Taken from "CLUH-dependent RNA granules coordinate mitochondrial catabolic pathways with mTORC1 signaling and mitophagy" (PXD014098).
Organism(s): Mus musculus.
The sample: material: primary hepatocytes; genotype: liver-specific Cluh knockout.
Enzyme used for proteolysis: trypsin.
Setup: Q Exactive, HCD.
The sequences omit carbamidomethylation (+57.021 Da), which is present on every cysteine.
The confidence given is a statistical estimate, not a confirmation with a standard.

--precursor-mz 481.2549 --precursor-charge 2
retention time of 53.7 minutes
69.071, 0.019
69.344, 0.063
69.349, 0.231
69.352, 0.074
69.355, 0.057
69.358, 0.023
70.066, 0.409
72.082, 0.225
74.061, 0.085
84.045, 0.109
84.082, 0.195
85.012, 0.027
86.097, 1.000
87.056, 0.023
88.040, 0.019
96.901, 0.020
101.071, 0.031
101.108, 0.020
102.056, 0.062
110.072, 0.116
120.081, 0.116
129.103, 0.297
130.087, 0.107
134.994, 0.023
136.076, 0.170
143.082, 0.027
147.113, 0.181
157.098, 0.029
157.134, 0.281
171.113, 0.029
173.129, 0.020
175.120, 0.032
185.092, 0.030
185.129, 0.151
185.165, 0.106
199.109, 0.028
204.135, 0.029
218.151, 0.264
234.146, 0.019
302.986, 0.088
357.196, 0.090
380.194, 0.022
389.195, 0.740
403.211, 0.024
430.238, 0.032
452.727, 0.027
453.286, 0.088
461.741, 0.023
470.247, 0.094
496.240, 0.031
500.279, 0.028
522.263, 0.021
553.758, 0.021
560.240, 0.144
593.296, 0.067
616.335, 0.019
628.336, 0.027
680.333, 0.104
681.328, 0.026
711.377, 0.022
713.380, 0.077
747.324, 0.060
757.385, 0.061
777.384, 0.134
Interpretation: LAPSLM(+15.99)DAK [98%]
Modified residues: oxidation on M6
Elemental formula: C41H72N10O14S
Mass error: +0.2 ppm
Intensity explained: 64%
Bond coverage: 5 of 8
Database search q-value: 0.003
Protein match: Glycine N-acyltransferase-like protein Keg1 (Keg1, Q9DCY0)
Residues: 142-150
Taxon: Mus musculus
Assigned peaks:
- y1, 147.113
- y2, 218.151
- y5, 593.296
- y6, 680.333
- y7, 777.384
- y7++, 389.195
- b2, 185.129
- y1-H2O, 129.103
- y1-NH3, 130.087
- y6-CH4SO, 616.335
- y7-CH4SO, 713.380
- y7-CH4SO++, 357.196
- y7-H2O++, 380.194
- a2, 157.134
- internal-PS-CO, 157.098
- internal-PS, 185.092
- internal-PSLM(+15.99)D, 560.240
- P immonium, 70.066
- K-NH3 immonium, 84.082
- L/I immonium, 86.097
- D immonium, 88.040
- K immonium, 101.108